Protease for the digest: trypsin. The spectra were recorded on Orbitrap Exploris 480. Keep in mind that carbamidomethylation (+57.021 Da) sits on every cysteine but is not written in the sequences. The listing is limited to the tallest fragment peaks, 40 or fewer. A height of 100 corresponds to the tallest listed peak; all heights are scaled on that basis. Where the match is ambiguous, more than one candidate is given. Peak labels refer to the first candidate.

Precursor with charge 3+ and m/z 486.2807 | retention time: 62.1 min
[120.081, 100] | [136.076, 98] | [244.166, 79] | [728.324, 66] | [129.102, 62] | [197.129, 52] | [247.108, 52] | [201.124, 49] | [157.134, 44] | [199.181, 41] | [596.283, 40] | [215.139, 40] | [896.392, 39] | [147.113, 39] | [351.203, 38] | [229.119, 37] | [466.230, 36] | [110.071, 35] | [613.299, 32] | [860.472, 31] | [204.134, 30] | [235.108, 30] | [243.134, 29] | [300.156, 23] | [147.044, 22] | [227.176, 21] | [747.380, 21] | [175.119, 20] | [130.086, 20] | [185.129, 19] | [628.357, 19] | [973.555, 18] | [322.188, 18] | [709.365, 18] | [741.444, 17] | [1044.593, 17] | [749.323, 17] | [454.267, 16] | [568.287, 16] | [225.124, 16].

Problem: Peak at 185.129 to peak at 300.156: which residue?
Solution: The residue mass of aspartate (D) is 115.027, which matches the gap of 115.027.

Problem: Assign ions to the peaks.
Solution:
129.102  y1-H2O
130.086  y1-NH3
147.113  y1
157.134  a2
185.129  b2
300.156  b3
860.472  y7
973.555  y8
1044.593  y9

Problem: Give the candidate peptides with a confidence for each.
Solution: ALDLALIDEEVKK
Posterior probability: 0.99